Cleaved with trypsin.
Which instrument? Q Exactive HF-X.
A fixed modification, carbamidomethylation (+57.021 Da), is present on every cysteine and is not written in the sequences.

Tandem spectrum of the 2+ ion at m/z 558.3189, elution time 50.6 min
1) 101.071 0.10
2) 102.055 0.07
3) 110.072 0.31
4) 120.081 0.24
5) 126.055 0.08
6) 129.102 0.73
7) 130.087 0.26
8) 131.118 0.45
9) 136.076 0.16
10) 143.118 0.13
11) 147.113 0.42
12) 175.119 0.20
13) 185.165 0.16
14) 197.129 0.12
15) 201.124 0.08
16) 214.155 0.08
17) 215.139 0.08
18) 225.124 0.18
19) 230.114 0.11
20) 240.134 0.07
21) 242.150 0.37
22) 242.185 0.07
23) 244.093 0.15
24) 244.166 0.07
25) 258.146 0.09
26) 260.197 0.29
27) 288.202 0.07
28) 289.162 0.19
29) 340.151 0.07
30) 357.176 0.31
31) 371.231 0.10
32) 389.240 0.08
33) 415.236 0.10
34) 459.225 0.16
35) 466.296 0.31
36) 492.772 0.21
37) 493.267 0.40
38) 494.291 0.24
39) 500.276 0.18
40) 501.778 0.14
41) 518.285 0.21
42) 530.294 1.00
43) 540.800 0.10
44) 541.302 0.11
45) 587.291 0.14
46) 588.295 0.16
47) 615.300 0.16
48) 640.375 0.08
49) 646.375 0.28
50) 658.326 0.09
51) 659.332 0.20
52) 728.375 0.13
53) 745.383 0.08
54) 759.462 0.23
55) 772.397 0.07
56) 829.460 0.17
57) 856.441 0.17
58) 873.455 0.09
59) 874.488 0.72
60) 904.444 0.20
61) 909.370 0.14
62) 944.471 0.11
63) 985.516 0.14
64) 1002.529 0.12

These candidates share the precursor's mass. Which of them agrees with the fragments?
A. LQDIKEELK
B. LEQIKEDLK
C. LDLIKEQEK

It is A, LQDIKEELK.

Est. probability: 99%
Peak identities:
101.071	Imm-Q
102.055	Imm-E
129.102	y1-H2O
130.087	y1-NH3
147.113	y1
214.155	a2
225.124	b2-NH3
242.150	b2
242.185	y2-H2O
260.197	y2
340.151	b3-NH3
357.176	b3
371.231	y3-H2O
389.240	y3
492.772	y8-H2O²⁺
493.267	y8-NH3²⁺
500.276	y4-H2O
501.778	y8²⁺
518.285	y4
646.375	y5
759.462	y6
856.441	b7
874.488	y7
985.516	y8-NH3